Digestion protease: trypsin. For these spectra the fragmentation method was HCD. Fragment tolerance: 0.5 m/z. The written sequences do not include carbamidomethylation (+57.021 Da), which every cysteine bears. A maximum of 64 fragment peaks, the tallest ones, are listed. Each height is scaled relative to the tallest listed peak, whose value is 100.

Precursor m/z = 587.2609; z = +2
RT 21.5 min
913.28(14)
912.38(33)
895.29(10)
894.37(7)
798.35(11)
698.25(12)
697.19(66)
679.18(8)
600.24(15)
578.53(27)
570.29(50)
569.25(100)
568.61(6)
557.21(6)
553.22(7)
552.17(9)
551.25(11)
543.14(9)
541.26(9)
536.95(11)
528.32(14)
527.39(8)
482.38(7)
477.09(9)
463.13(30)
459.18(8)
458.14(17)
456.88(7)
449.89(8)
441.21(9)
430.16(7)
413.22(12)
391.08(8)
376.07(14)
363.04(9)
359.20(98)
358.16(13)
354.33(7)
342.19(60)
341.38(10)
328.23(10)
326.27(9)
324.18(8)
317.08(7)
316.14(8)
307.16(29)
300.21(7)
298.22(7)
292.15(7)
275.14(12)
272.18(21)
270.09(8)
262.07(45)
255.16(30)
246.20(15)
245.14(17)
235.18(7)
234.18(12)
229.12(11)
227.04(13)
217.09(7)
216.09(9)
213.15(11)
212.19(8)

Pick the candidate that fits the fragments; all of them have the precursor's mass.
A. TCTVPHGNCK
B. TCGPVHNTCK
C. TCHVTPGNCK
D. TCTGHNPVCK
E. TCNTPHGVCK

Answer: E
The matched b and y ions number 6 for A, 6 for B, 6 for C, 7 for D and 12 for E.

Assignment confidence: high
Peak identities: 262.07: b2; 307.16: y2; 358.16: b3-H2O; 376.07: b3; 456.88: y8^2+; 463.13: y4; 477.09: b4; 557.21: b5-NH3; 600.24: y5; 697.19: y6; 698.25: y6 13C; 798.35: y7; 894.37: y8-H2O; 912.38: y8; 913.28: y8 13C